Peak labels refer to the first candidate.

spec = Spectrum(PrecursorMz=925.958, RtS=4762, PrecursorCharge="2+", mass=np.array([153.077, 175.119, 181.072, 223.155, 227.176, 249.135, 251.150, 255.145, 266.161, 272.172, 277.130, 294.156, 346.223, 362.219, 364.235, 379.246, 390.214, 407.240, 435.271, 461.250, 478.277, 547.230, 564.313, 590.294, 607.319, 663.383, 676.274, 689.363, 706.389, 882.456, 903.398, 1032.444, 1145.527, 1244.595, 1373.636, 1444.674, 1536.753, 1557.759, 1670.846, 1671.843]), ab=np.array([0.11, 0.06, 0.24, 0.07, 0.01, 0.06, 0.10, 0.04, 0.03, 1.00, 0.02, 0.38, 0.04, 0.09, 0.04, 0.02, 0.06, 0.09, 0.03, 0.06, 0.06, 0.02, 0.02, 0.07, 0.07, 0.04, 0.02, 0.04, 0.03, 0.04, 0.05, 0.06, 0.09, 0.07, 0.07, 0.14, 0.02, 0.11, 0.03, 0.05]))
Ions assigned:
- 175.119: y1 +R
- 272.172: y2 +P
- 547.230: y4 +C[Carbamidomethyl]D
- 676.274: y5 +E
- 903.398: y7 +NL
- 1032.444: y8 +E
- 1145.527: y9 +I
- 1244.595: y10 +V
- 1373.636: y11 +E
- 1444.674: y12 +A
- 1557.759: y13 +L
- 1670.846: y14 +L
- 181.072: b1 +[Carbamyl]-H
- 294.156: b2 +L
- 407.240: b3 +L
- 478.277: b4 +A
- 607.319: b5 +E
- 706.389: b6 +V
- 255.145: y2-NH3
- 153.077: a1
- 266.161: a2
- 379.246: a3
- 227.176: int. LL
- 1671.843: y14+i
Leading candidate: [Carbamyl]-HLLAEVIENLEC[Carbamidomethyl]DPR (99%)
Mods: carbamylation on the N-terminus and carbamidomethylation on C12 | Elemental formula: C78H127N23O27S | Matched intensity: 78% | Cleavages seen: 12 of 14 | Residues whose order the peaks leave open: N9-L10, C12-D13

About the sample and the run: The sample was obtained from Homo sapiens. Fragmentation type: HCD.